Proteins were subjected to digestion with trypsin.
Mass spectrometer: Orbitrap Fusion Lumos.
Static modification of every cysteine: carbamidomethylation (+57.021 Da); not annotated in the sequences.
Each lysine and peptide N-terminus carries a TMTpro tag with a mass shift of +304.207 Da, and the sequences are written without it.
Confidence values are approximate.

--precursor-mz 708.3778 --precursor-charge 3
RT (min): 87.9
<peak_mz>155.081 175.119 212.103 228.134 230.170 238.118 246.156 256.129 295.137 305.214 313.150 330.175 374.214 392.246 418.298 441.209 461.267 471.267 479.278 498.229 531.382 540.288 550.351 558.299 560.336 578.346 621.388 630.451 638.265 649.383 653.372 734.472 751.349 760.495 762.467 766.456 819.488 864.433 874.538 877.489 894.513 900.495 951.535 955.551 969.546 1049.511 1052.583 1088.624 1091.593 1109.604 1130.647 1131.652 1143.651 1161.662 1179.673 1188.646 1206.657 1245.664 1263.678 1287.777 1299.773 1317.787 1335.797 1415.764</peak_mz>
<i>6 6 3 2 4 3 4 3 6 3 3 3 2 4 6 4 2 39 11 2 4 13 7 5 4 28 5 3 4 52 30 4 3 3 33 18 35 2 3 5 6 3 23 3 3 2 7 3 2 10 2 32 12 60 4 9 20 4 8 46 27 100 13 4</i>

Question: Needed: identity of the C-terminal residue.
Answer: Arginine (R)

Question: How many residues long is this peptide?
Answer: Length: 19 residues.

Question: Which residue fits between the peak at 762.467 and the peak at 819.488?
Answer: Delta = 57.021; match: glycine (G) (residue mass 57.021).

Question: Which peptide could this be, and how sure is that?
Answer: SSVALGPGTGQLLS(ph)PGAAR, probability 99%

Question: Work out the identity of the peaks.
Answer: y1 at 175.12 | y2 at 246.16 | y4 at 374.21 | y5 at 471.27 | y6 at 638.27 | y7 at 751.35 | y8 at 864.43 | y10 at 1049.51 | b1 at 392.25 | b2 at 479.28 | b3 at 578.35 | b4 at 649.38 | b5 at 762.47 | b6 at 819.49 | y6-H3PO4 at 540.29 | y7-H3PO4 at 653.37 | y8-H3PO4 at 766.46 | y9-H3PO4 at 894.51 | y10-H3PO4 at 951.54 | y11-H3PO4 at 1052.58 | y12-H3PO4 at 1109.60 | y13-H3PO4 at 1206.66 | y14-H3PO4 at 1263.68 | b2-H2O at 461.27 | b3-H2O at 560.34 | b8-H2O at 955.55 | a3 at 550.35 | a4 at 621.39 | a5 at 734.47 | internal GP at 155.08 | internal GPG at 212.10 | internal PGT-H2O at 238.12 | internal PGT at 256.13 | internal GPGT at 313.15 | internal PGTGQ at 441.21 | intact tag at 305.21

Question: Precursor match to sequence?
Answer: Compared with the calculated m/z (708.3776), the error amounts to +0.4 ppm.

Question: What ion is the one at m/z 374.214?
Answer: m/z: 374.214 | Ion: y4 | Description: the last 4 residues (GAAR), charge 1+

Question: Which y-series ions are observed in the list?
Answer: y1, y2, y4, y5, y6, y7, y8 and y10.